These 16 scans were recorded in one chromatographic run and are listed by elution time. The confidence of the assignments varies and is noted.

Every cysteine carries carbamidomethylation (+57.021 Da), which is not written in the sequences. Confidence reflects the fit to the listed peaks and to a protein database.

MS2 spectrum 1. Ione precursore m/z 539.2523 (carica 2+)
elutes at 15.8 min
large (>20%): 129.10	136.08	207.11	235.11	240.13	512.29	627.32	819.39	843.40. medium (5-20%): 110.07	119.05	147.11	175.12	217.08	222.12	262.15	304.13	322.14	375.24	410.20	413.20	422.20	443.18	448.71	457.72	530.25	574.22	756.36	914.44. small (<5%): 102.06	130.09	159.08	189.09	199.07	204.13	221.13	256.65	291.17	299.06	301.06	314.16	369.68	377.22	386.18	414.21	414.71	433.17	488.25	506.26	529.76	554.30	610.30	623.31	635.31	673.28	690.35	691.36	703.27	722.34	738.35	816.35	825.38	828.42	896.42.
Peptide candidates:
#1 YASEN[Deamidated]HLSR (very strong)
Explained intensity: 69%; Species: Homo sapiens
Fragment annotation:
y1 175.12
y2 262.15
y3 375.24
y4 512.29
y4++ 256.65
y5 627.32
y5++ 314.16
y6 756.36
y7 843.40
y7++ 422.20
y8 914.44
y8++ 457.72
b2 235.11
b3 322.14
b6 703.27
b7 816.35
y5-NH3 610.30
y6-H2O 738.35
y6-H2O++ 369.68
y7-H2O 825.38
y7-H2O++ 413.20
y8-H2O 896.42
y8-H2O++ 448.71
b3-H2O 304.13
b4-H2O 433.17
a2 207.11
precursor-H2O++ 530.25
AS internal 159.08
SE-CO internal 189.09
SE-H2O internal 199.07
SE internal 217.08
imm E 102.06
imm H 110.07
imm Y 136.08

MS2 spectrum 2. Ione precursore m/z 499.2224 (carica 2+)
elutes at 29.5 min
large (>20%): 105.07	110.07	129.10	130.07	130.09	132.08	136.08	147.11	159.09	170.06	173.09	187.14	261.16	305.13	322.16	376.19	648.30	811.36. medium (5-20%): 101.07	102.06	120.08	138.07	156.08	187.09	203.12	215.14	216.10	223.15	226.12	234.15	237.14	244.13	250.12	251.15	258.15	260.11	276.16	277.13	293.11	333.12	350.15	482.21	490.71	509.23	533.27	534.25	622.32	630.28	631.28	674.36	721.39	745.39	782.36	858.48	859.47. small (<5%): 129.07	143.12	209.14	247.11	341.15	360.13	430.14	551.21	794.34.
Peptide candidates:
#1 WYNGTN[Deamidated]NK (strong)
Explained intensity: 49%; Species: Homo sapiens
Fragment annotation:
y1 147.11
y2 261.16
y3 376.19
y5 534.25
y6 648.30
y7 811.36
b2 350.15
y1-H2O 129.10
y1-NH3 130.09
y2-NH3 244.13
y6-H2O 630.28
y6-NH3 631.28
y7-NH3 794.34
a2 322.16
precursor-NH3++ 490.71
imm Y 136.08
imm W 159.09

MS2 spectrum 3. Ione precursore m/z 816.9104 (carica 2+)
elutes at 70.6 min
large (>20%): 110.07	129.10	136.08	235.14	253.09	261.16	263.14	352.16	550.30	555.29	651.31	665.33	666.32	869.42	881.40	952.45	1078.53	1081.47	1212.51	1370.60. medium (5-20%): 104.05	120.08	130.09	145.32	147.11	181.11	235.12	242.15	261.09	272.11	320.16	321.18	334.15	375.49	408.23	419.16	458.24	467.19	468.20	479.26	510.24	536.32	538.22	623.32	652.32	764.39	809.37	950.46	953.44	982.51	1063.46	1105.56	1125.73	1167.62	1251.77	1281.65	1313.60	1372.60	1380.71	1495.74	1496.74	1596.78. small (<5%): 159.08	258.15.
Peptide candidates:
#1 HDVDALLWQPHSSK (very strong)
Explained intensity: 47%; Species: Homo sapiens
Fragment annotation:
y1 147.11
y3 321.18
y4 458.24
y5 555.29
y7 869.42
y8 982.51
y11 1281.65
y12 1380.71
y13 1495.74
b2 253.09
b3 352.16
b4 467.19
b5 538.22
b6 651.31
b7 764.39
b8 950.46
b9 1078.53
y1-H2O 129.10
y1-NH3 130.09
y6-H2O 665.33
y6-NH3 666.32
b3-H2O 334.15
a6 623.32
imm H 110.07
y13 M+1 1496.74

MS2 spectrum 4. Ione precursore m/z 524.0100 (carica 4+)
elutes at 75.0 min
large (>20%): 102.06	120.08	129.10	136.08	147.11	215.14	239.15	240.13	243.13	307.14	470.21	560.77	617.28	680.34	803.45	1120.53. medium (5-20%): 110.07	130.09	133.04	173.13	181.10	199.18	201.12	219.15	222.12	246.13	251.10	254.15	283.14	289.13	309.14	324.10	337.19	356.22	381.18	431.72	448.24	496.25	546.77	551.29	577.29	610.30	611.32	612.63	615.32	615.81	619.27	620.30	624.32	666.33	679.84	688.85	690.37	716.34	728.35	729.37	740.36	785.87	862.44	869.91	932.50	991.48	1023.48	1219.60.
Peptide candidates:
#1 QKPPADLRPDEEVFYCK picked at isotope +1 (strong)
Explained intensity: 64%; Species: Homo sapiens
Fragment annotation:
y1 147.11
y2 307.14
y3 470.21
y4 617.28
y4++ 309.14
y5 716.34
y11++ 728.35
y12++ 785.87
y14++ 869.91
y15+++ 612.63
b11++ 624.32
b12++ 688.85
y1-H2O 129.10
y1-NH3 130.09
y2-H2O 289.13
b2-H2O 239.15
b2-NH3 240.13
b3-NH3 337.19
b6-NH3 620.30
b10-NH3++ 551.29
b11-H2O++ 615.32
b11-NH3++ 615.81
b12-H2O++ 679.84
b12-NH3++ 680.34
b13-H2O++ 729.37
YC internal 324.10
PPAD internal 381.18
imm E 102.06
imm F 120.08
imm C(cam) 133.04
imm Y 136.08

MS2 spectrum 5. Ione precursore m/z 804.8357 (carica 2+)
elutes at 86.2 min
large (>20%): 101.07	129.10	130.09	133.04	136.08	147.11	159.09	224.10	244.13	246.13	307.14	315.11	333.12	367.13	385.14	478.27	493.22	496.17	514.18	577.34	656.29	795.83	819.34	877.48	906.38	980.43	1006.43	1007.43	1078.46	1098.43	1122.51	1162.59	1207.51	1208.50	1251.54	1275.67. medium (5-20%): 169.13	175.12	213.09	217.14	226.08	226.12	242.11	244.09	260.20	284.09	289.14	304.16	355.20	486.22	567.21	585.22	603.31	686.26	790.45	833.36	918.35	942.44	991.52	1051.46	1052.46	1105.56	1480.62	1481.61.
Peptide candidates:
#1 QN[Deamidated]GTEATSYYWCK (very strong)
Explained intensity: 52%; Species: Homo sapiens
Fragment annotation:
y1 147.11
y2 307.14
y3 493.22
y4 656.29
y5 819.34
y6 906.38
y7 1007.43
y8 1078.46
y9 1207.51
y12 1480.62
b2 244.09
y1-H2O 129.10
y1-NH3 130.09
y2-H2O 289.14
b2-H2O 226.08
b3-NH3 284.09
b4-NH3 385.14
b5-NH3 514.18
b6-NH3 585.22
b7-NH3 686.26
b10-H2O 1098.43
a1 101.07
precursor-H2O++ 795.83
imm C(cam) 133.04
imm Y 136.08
imm W 159.09
y12 M+1 1481.61

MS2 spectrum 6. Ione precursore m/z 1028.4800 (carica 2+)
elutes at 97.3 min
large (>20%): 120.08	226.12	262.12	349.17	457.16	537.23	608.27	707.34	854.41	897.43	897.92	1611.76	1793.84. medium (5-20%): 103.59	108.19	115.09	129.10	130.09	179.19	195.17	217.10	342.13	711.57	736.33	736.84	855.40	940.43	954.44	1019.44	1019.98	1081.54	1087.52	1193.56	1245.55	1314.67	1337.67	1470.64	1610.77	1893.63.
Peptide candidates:
#1 FNPDEDKQNLFVAGMSDK picked at isotope +1 (strong)
Explained intensity: 56%; Species: Homo sapiens
Fragment annotation:
y3 349.17
y5 537.23
y6 608.27
y7 707.34
y8 854.41
y10 1081.54
y12 1337.67
y17++ 954.44
b2 262.12
b16 1793.84
b16++ 897.43
y1-H2O 129.10
y1-NH3 130.09
PDE internal 342.13
PDED internal 457.16
imm F 120.08

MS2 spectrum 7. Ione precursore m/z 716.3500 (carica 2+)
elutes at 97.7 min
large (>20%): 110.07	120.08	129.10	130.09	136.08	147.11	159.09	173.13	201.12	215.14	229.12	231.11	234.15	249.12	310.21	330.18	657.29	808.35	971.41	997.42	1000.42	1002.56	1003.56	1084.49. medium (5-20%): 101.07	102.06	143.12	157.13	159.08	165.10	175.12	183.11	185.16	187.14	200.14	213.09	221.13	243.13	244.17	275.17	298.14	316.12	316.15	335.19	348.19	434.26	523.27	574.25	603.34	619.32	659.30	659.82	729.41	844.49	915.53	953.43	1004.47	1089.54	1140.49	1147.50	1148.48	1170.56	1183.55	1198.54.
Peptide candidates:
#1 FTVIYN[Deamidated]EQMASK (moderate)
#2 FTVIYNEQ[Deamidated]MASK (very weak)
Species: Homo sapiens
Fragment annotation (best match):
y1 147.11
y2 234.15
y7 808.35
y8 971.41
y9 1084.49
y10 1183.55
b2 249.12
b3 348.19
b10 1198.54
y1-H2O 129.10
y1-NH3 130.09
b2-H2O 231.11
b3-H2O 330.18
a2 221.13
TV-CO internal 173.13
TV-H2O internal 183.11
TV internal 201.12
imm Q 101.07
imm E 102.06
imm F 120.08
imm Y 136.08

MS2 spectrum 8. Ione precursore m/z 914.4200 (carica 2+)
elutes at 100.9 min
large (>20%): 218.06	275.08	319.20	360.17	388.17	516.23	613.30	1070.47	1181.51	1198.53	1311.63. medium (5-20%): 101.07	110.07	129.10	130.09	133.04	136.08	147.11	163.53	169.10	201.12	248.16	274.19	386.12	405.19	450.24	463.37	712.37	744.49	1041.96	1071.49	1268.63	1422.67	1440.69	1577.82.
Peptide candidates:
#1 CGGLQLQNEDVYMATK picked at isotope +1 (moderate)
#2 CGGLQ[Deamidated]LQNEDVYMATK (very weak)
Species: Homo sapiens
Fragment annotation (best match):
y1 147.11
y2 248.16
y3 319.20
y4 450.24
y5 613.30
y6 712.37
y11 1311.63
b2 218.06
b3 275.08
b4 388.17
b5 516.23
y1-H2O 129.10
y1-NH3 130.09
y10-NH3 1181.51
y12-NH3 1422.67
a1 133.04
a4 360.17
imm Q 101.07
imm Y 136.08

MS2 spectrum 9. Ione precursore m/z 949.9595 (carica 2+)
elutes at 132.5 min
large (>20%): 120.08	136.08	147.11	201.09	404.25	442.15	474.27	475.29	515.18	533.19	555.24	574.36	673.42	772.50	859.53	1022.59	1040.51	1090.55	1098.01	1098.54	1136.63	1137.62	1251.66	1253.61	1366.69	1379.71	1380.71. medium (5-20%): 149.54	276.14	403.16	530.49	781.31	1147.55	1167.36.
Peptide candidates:
#1 AEN[Deamidated]GFQDNYSVVVASGLK (strong)
#2 AENGFQ[Deamidated]DNYSVVVASGLK (very weak)
Explained intensity: 59%; Species: Homo sapiens
Fragment annotation (best match):
y1 147.11
y4 404.25
y5 475.29
y6 574.36
y7 673.42
y8 772.50
y9 859.53
y10 1022.59
y11 1136.63
y12 1251.66
y13 1379.71
b2 201.09
FQ internal 276.14
imm F 120.08
imm Y 136.08
y13 M+1 1380.71

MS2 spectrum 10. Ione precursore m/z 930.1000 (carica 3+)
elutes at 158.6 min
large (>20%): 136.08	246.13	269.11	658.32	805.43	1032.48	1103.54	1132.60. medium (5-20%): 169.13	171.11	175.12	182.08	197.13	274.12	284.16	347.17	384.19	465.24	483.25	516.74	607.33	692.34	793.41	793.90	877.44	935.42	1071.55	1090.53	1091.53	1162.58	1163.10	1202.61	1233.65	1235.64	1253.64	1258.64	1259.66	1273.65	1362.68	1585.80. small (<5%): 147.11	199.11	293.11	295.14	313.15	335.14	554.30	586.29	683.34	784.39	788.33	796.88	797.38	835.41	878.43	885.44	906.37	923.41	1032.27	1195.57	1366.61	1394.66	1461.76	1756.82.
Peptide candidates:
#1 TPPPPAMIPMGPAYN[Deamidated]GYPGGYPGDVDR (weak)
#2 TPPPPAMIPMGPAYNGYPGGYPGDVDR picked at isotope +1 (very weak)
Species: Homo sapiens
Fragment annotation (best match):
y1 175.12
y6 658.32
y9 935.42
y10 1032.48
y10++ 516.74
b2 199.11
b7 692.34
b8 805.43
b11 1090.53
b13 1258.64
b17 1756.82
a2 171.11
PPPAMI internal 607.33
imm Y 136.08
b11 M+1 1091.53

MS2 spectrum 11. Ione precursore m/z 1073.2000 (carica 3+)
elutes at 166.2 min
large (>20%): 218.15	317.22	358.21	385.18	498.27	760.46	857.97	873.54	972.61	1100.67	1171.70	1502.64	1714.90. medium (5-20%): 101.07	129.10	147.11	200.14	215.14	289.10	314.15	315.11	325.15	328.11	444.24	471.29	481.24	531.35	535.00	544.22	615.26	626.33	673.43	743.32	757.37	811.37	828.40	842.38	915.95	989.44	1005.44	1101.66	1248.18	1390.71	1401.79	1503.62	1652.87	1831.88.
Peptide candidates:
#1 ANQAIQMACQSLGEPGCTQAQVLSAATIVAK picked at isotope +1 (strong)
Explained intensity: 75%; Species: Homo sapiens
Fragment annotation:
y1 147.11
y2 218.15
y3 317.22
y5 531.35
y7 673.43
y8 760.46
y9 873.54
y10 972.61
y11 1100.67
y12 1171.70
y17 1714.90
y17++ 857.97
b3 314.15
b4 385.18
b5 498.27
b6 626.33
b7 757.37
b8 828.40
y1-H2O 129.10
y2-H2O 200.14
b5-NH3 481.24
b8-NH3 811.37
TI internal 215.14
CQ internal 289.10
PGC internal 315.11
PGCTQ internal 544.22
PGCTQA internal 615.26
imm Q 101.07

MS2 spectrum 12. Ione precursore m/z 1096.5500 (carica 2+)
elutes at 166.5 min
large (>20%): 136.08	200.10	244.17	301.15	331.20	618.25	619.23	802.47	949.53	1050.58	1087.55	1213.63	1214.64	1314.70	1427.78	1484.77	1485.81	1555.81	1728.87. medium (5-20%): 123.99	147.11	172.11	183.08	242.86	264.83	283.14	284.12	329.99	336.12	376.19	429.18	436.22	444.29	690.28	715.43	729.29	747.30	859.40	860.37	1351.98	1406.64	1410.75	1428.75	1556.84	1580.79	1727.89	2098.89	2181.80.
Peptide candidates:
#1 QATYGDAGLTYTFSGLTLSPK picked at isotope +1 (strong)
Explained intensity: 76%; Species: Homo sapiens
Fragment annotation:
y1 147.11
y2 244.17
y3 331.20
y4 444.29
y7 715.43
y8 802.47
y9 949.53
y10 1050.58
y11 1213.63
y12 1314.70
y13 1427.78
y14 1484.77
y15 1555.81
y17 1727.89
b2 200.10
b3 301.15
y13-NH3 1410.75
b2-NH3 183.08
b3-H2O 283.14
b3-NH3 284.12
b6-H2O 618.25
b6-NH3 619.23
b7-NH3 690.28
b8-NH3 747.30
b9-H2O 859.40
b9-NH3 860.37
a2 172.11
precursor-NH3++ 1087.55
YGD internal 336.12
imm Y 136.08
y11 M+1 1214.64

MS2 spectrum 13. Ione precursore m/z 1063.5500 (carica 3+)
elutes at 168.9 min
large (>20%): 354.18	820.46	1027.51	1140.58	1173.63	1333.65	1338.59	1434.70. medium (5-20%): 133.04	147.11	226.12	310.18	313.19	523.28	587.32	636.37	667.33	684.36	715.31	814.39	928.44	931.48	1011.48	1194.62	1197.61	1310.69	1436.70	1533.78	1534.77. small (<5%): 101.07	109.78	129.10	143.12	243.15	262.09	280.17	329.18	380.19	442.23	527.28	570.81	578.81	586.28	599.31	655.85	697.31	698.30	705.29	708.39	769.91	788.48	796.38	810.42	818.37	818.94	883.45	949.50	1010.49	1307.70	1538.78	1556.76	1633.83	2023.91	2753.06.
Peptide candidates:
#1 LAQEGSEVNVIGIGTSVVTCPQQPSLGGVYK picked at isotope +1 (strong)
Explained intensity: 77%; Species: Homo sapiens
Fragment annotation:
y1 147.11
y2 310.18
y5 523.28
y6 636.37
y8 820.46
y11 1173.63
y11++ 587.32
y12 1333.65
y12++ 667.33
y13 1434.70
y14 1533.78
b3 313.19
b4 442.23
b6 586.28
b7 715.31
b8 814.39
b9 928.44
b10 1027.51
b11 1140.58
b12 1197.61
b13 1310.69
y1-H2O 129.10
y9-NH3 931.48
y11-NH3++ 578.81
b7-H2O 697.31
b7-NH3 698.30
b8-H2O 796.38
b10-NH3 1010.49
b16-NH3 1538.78
PQ internal 226.12
TC internal 262.09
GIGT internal 329.18
PQQ internal 354.18
imm Q 101.07
imm C(cam) 133.04

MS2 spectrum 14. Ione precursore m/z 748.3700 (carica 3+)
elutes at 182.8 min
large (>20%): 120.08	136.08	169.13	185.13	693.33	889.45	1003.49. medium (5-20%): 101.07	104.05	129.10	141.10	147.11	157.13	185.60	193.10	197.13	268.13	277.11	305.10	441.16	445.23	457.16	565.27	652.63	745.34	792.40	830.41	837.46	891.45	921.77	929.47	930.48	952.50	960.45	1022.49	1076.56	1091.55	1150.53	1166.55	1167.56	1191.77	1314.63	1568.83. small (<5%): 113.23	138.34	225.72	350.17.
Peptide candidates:
#1 IAFPSANEVFYNPVQEFNR picked at isotope +1 (strong)
Explained intensity: 73%; Species: Homo sapiens
Fragment annotation:
y4 565.27
y5 693.33
y6 792.40
y7 889.45
y7++ 445.23
y8 1003.49
y9 1166.55
b2 185.13
b8 830.41
b9 929.47
a2 157.13
PV-CO internal 169.13
PV internal 197.13
imm Q 101.07
imm F 120.08
imm Y 136.08
b9 M+1 930.48
y9 M+1 1167.56

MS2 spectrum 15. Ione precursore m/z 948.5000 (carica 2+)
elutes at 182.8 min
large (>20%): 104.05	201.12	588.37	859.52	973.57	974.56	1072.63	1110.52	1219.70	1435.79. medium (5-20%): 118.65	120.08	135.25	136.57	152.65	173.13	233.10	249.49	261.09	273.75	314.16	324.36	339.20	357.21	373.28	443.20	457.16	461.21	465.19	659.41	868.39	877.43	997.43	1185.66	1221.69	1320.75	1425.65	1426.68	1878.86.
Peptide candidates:
#1 VTMEN[Deamidated]TFVNSLASQIIK (weak)
#2 VTMENTFVNSLASQIIK picked at isotope +1 (very weak)
Species: Homo sapiens
Fragment annotation (best match):
y3 373.28
y5 588.37
y6 659.41
y8 859.52
y9 973.57
y10 1072.63
y11 1219.70
y12 1320.75
y13 1435.79
b2 201.12
b4 461.21
b3-H2O 314.16
b4-H2O 443.20
a2 173.13
TM internal 233.10
ME internal 261.09
imm M 104.05
imm F 120.08

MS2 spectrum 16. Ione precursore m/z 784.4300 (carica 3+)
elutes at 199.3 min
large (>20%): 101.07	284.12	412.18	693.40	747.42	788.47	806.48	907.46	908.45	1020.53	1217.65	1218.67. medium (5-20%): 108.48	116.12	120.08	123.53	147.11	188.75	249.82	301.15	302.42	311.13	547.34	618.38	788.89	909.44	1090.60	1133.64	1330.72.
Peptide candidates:
#1 EVTLHLLPGEQLLCEASTVLK picked at isotope +1 (strong)
Explained intensity: 72%; Species: Homo sapiens
Fragment annotation:
y1 147.11
y5 547.34
y6 618.38
y7 747.42
y8 907.46
y9 1020.53
y10 1133.64
b6 693.40
b7 806.48
b11 1217.65
b12 1330.72
b7-H2O 788.47
PGE internal 284.12
PGEQ internal 412.18
imm Q 101.07

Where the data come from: Sample species: Homo sapiens. Sample conditions: material: cell line. Proteins were subjected to digestion with trypsin. Fragmentation = HCD.